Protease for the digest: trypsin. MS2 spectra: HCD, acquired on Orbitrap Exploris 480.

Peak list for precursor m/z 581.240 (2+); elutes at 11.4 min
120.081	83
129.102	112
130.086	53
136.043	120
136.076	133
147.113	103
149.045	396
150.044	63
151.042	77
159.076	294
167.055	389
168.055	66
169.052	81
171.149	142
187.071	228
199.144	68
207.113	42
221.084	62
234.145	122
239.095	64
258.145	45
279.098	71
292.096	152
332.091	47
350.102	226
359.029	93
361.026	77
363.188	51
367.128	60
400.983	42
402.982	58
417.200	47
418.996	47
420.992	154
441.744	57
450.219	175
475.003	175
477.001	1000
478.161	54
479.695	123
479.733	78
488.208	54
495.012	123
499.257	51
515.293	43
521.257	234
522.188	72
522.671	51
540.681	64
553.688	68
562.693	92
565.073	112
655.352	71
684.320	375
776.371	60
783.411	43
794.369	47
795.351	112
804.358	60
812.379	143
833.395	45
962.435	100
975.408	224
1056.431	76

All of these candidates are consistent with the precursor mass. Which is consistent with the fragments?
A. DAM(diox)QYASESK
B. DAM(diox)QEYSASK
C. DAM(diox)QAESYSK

Option A.

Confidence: 0.90
Peak assignments: y(1)-H2O = 129.102; y(1)-NH3 = 130.086; immonium Y = 136.076; y(1) = 147.113; a(2) = 159.076; b(2) = 187.071; y(2) = 234.145; b(3)-H2O = 332.091; b(3) = 350.102; y(3) = 363.188; y(4) = 450.219; b(4) = 478.161; y(8)-NH3++ = 479.695; y(8)++ = 488.208; y(5) = 521.257; y(6) = 684.320; y(7)-H2O = 794.369; y(7)-NH3 = 795.351; y(7) = 812.379; y(8) = 975.408